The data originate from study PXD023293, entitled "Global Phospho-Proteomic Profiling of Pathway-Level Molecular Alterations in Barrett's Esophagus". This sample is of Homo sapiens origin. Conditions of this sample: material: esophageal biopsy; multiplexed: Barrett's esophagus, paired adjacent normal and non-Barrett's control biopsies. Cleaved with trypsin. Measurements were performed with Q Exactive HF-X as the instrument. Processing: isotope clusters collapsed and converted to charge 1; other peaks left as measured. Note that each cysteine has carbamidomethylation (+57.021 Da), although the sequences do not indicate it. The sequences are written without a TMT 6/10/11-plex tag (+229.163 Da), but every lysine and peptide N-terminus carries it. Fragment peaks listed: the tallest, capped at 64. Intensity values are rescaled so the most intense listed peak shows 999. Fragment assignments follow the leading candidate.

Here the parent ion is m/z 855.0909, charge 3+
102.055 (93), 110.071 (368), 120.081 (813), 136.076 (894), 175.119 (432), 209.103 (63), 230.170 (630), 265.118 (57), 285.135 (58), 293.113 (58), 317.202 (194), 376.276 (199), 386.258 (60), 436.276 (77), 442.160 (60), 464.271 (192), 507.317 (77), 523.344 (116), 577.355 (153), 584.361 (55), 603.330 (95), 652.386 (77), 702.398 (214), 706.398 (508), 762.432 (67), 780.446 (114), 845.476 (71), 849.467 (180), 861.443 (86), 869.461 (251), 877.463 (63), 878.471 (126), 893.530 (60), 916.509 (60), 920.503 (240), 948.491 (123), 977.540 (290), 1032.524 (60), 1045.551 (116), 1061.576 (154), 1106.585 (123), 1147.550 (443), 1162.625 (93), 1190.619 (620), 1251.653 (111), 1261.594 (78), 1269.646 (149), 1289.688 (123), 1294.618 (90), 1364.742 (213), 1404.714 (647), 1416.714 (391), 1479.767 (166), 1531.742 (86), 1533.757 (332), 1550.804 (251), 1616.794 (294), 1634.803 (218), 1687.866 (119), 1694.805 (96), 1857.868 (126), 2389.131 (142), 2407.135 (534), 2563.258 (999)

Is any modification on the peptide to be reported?
The answer is no.

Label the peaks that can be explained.
parent 2563.258, Imm-Y 136.076, Imm-F 120.081, tag ion 230.170, b_4 706.398, b_7 1147.550, y_1 175.119, y_9 1416.714, y_6 977.540, b_5 869.461, b_1 317.202, b_2 464.271, b_3 577.355, y_8 1269.646, b_15 2389.131, y_5 878.471, y_12 1857.868, y_7 1106.585, y_11 1694.805, Imm-E 102.055, b_8 1294.618, y_5-NH3 861.443, y_10 1531.742, a_2 436.276, b_6 1032.524, int YYD 442.160, int EY 293.113, int EY-CO 265.118

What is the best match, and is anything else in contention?
1. SFLEYYDFYEVACKDR 0.99

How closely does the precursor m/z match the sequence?
The mass error is +0.1 ppm, as the calculated m/z is 855.0908.

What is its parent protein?
Ubiquitin-conjugating enzyme E2 Z (UBE2Z, Q9H832), residues 274 to 289.